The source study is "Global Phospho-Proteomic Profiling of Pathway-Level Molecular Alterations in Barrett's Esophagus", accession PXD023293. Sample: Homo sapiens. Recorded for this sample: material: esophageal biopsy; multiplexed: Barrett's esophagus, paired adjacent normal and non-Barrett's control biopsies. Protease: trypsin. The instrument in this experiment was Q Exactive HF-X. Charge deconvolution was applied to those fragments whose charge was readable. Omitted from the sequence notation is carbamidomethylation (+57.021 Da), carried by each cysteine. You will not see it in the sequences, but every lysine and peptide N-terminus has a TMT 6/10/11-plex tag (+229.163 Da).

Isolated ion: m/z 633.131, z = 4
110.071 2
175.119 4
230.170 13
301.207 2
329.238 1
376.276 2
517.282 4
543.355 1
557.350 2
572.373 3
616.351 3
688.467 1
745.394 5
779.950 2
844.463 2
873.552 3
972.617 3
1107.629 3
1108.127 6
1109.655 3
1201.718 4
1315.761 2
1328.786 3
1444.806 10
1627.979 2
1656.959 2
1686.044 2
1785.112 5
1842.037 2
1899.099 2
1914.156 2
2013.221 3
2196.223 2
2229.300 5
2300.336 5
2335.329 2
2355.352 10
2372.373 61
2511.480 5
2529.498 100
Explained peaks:
y(1) +R	175.12
y(4) +VGK	688.47
y(6) +AN	873.55
y(7) +V	972.62
y(8)^2 +I	543.36
y(10) +NE	1328.79
y(11) +K	1686.04
y(12) +V	1785.11
y(13) +E	1914.16
y(14) +V	2013.22
y(16) +SE	2229.30
b(1) +A	301.21
b(3) +SE	517.28
b(4) +V	616.35
b(5) +E	745.39
b(6) +V	844.46
b(7) +K	1201.72
b(8) +N	1315.76
b(9) +E	1444.81
b(11) +IV	1656.96
b(13) +AN	1842.04
y(3)-NH3	572.37
prec	2529.50
intact tag	230.17
Suggested sequence: ASEVEVKNEIVANVGKR [secure, 99%]
Modified residues: only the fixed ones
Molecular formula: C102[13C]12H196N27[15N]3O33
Calculated monoisotopic mass: 2528.4895 Da
Intensity explained: 63%
Bond coverage: 12 of 16
Organism: Homo sapiens